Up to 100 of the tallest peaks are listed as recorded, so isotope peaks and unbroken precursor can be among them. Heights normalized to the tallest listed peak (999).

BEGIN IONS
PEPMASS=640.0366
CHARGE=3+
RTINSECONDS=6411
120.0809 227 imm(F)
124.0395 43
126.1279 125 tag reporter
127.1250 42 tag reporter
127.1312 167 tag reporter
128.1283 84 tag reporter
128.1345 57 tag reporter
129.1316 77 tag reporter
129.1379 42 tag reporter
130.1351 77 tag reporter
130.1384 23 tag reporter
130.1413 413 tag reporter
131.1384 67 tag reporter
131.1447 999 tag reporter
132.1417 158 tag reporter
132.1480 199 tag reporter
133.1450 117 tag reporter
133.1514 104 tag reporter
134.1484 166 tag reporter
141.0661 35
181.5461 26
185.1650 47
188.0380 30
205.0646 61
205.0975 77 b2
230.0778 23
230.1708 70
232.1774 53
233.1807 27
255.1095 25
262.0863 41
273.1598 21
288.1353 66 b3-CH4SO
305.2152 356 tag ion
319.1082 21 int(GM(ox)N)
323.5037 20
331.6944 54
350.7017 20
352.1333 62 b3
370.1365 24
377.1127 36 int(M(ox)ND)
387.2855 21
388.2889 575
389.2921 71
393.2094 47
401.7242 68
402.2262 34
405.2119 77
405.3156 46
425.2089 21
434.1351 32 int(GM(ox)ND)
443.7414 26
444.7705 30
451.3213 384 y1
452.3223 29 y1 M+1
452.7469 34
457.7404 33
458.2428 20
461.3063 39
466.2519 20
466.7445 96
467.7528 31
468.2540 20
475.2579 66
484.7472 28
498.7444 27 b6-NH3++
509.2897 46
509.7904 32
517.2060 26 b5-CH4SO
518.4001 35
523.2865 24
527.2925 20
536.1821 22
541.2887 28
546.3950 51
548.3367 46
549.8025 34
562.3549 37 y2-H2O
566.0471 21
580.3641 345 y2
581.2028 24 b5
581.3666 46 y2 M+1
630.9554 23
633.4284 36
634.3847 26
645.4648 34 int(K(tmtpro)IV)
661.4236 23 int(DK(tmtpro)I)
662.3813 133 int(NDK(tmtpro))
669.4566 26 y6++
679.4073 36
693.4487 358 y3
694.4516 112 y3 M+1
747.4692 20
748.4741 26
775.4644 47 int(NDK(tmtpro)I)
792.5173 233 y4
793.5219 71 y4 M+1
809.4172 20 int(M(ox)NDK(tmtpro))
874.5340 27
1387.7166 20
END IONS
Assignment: FGM(ox)NDK(tmtpro)IVIEK(tmtpro)
P(correct): 0.99
Mods: oxidation on M3, a TMTpro tag on K6 and a TMTpro tag on K11 | Elemental formula: C74[13C]14H146N16[15N]4O24S | Theoretical neutral mass: 1917.0891 Da | Precursor mass error: -0.6 ppm | Source protein: AP-2 complex subunit mu (Ap2m1, P84091) | Location: 214-224 | Taxon: Mus musculus | Neutral mass: 1917.088 Da

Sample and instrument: Sample origin: Mus musculus. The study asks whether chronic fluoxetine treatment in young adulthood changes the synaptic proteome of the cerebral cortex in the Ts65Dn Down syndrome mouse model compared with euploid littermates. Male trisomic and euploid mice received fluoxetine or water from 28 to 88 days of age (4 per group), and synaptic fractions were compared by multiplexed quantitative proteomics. Experimental condition: strain: Ts65Dn x B6C3F1 offspring; material: cerebral cortex synaptic fraction; extract: Triton-insoluble synaptic fraction. The peptides result from digestion with trypsin. MS used: Orbitrap Fusion.